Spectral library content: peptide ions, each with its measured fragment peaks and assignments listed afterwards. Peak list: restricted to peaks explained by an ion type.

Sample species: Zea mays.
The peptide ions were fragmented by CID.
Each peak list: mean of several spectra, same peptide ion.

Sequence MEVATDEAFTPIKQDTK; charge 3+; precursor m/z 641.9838
mz:201.121 int:4 "internal EV-CO"
mz:229.115 int:8 "internal EV"
mz:233.093 int:51 "a2"
mz:245.074 int:4 "internal DE"
mz:248.158 int:19 "y2"
mz:261.087 int:100 "b2"
mz:270.107 int:6 "internal ATD-H2O"
mz:288.116 int:5 "internal ATD"
mz:316.112 int:6 "internal DEA"
mz:346.122 int:7 "internal TDE"
mz:360.156 int:32 "b3"
mz:363.183 int:5 "y3"
mz:403.194 int:4 "a4"
mz:415.240 int:9 "y7²⁺"
mz:431.193 int:11 "b4"
mz:465.764 int:7 "y8²⁺"
mz:491.245 int:7 "y4"
mz:539.295 int:5 "y9²⁺"
mz:555.289 int:7 "y15³⁺"
mz:574.819 int:7 "y10²⁺"
mz:582.319 int:5 "internal PIKQD"
mz:619.335 int:8 "y5"
mz:635.986 int:11 "prec-H2O³⁺"
mz:636.308 int:13 "prec-NH3³⁺"
mz:639.335 int:4 "y11²⁺"
mz:696.851 int:18 "y12²⁺"
mz:738.366 int:4 "y13-H2O²⁺"
mz:747.375 int:31 "y13²⁺"
mz:782.892 int:70 "y14²⁺"
mz:823.421 int:4 "y15-H2O²⁺"
mz:829.471 int:34 "y7"
mz:832.428 int:92 "y15²⁺"
mz:896.946 int:24 "y16²⁺"
mz:930.522 int:12 "y8"
mz:1077.588 int:7 "y9"
mz:1148.622 int:5 "y10"
Confidence: 99%